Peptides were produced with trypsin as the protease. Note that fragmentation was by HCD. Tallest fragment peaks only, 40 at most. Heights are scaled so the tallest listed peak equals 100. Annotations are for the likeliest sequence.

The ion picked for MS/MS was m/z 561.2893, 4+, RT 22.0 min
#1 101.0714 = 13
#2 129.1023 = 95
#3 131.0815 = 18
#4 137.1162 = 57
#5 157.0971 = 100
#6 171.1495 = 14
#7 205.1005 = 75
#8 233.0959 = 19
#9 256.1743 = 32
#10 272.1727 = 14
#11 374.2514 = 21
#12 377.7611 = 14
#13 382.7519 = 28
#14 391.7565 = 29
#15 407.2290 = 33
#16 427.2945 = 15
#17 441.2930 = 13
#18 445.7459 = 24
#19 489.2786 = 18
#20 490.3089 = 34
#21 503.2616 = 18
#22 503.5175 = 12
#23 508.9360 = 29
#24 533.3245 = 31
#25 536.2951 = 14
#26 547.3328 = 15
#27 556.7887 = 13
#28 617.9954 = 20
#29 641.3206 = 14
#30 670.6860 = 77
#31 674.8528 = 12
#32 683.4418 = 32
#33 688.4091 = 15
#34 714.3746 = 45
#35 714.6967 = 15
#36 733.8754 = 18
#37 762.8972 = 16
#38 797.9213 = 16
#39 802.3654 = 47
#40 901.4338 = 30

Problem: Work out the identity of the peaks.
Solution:
374.2514,y3 +KAR
489.2786,y4 +D
688.4091,y6 +KA
445.7459,y8^2+ +MA
503.2616,y9^2+ +D
641.3206,y11^2+ +FE
733.8754,y13^2+ +GK
797.9213,y14^2+ +K
617.9954,y16^3+ +KE
670.6860,y18^3+ +SA
714.3746,y19^3+ +M
233.0959,b2 +TM
205.1005,a2
556.7887,precursor-H2O^4+

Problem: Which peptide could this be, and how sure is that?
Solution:
- TMSAKEKGKFEDMAKADKAR - almost certain

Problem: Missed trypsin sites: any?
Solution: Yes, 5; the enzyme did not cut after K5, K7, K9, K15 and K18.

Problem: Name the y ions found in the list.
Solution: y3, y4, y6, y8, y9, y11, y13, y14, y16, y18 and y19.

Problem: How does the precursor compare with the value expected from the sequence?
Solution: Calculation gives m/z 561.2884, hence an error of +1.6 ppm.